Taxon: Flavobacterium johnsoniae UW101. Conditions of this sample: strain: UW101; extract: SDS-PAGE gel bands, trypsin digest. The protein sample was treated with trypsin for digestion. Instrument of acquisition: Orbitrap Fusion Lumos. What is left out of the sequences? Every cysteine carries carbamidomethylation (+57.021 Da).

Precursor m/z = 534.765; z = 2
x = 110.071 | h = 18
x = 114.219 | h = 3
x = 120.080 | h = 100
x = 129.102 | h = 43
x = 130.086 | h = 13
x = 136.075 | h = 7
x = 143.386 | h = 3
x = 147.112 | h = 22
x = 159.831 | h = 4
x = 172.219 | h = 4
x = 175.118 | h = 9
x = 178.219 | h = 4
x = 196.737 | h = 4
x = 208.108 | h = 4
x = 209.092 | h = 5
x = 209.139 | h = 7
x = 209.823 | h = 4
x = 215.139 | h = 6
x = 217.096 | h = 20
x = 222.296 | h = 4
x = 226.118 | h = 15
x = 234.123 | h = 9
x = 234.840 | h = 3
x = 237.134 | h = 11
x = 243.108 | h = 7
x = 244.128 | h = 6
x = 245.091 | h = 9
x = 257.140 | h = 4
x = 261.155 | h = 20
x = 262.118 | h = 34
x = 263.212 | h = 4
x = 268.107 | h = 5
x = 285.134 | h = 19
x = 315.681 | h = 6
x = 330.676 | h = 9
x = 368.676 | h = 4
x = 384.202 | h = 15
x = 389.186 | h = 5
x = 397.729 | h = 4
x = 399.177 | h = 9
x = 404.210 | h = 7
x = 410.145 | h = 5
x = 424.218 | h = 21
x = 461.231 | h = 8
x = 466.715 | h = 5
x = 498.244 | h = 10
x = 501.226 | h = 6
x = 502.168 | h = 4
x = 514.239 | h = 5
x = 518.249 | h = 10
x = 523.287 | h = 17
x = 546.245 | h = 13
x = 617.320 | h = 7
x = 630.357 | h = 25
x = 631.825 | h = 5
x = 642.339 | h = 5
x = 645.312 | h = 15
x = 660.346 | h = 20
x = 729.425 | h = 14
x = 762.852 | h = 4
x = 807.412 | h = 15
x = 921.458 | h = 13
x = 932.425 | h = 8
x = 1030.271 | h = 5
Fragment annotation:
  110.071 immonium H
  120.080 immonium F
  129.102 y1-H2O
  130.086 y1-NH3
  136.075 immonium Y
  147.112 y1
  209.139 internal HV-CO
  234.123 a2
  237.134 internal HV
  244.128 y2-NH3
  245.091 b2-NH3
  257.140 internal FH-CO
  261.155 y2
  262.118 b2
  285.134 internal FH
  330.676 y5++
  384.202 internal FHV
  399.177 internal NFH
  404.210 y6++
  424.218 y3
  461.231 y7++
  498.244 internal NFHV
  514.239 internal HVYN
  518.249 a4
  523.287 y4
  546.245 b4
  617.320 a5
  645.312 b5
  660.346 y5
  807.412 y6
  921.458 y7
Assignment: FNFHVYNK (near certain, 99%)
PTMs: none
Chemical formula: C52H69N13O12
Calculated mass: 1067.5189 Da
Share of listed intensity explained: 71%
Backbone bonds with an ion: 7 of 7
Measured neutral mass: 1067.515 Da
Residues the ladder does not order: none